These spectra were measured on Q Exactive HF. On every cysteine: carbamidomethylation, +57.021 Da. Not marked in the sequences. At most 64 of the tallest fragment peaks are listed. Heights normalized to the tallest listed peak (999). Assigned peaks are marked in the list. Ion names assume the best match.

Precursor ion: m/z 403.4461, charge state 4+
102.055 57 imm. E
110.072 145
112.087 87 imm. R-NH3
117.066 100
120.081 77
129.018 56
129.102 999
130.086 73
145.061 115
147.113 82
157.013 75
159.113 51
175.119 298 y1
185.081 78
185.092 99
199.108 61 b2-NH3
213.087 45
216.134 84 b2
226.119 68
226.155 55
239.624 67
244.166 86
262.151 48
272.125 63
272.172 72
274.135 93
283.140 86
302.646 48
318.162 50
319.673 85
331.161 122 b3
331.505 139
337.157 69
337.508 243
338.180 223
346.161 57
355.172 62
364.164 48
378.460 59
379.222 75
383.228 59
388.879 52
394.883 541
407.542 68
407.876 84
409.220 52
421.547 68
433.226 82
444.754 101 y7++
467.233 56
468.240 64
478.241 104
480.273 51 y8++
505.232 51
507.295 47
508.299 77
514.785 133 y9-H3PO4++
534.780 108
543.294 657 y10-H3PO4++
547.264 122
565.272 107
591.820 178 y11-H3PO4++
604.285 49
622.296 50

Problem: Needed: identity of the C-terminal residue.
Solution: Arginine, written R.

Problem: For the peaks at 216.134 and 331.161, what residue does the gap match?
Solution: The interval measures 115.027 and matches aspartate (D), residue mass 115.027.

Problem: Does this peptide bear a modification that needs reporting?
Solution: Yes. Mods: phosphorylation on S6.

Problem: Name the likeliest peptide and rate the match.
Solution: SKDPGS[+79.9663]AERTAQKR
Assignment confidence: high

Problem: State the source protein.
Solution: MYND-type zinc finger-containing chromatin reader ZMYND8 (ZMYND8, Q9ULU4), residues 7 to 20.

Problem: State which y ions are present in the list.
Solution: y1, y7 and y8.

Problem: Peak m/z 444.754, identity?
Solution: m/z 444.754 is due to y7++, that is, the last 7 residues (ERTAQKR), charge 2+.

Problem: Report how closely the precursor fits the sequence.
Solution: Compared with the calculated m/z (403.4466), the error amounts to -1.3 ppm.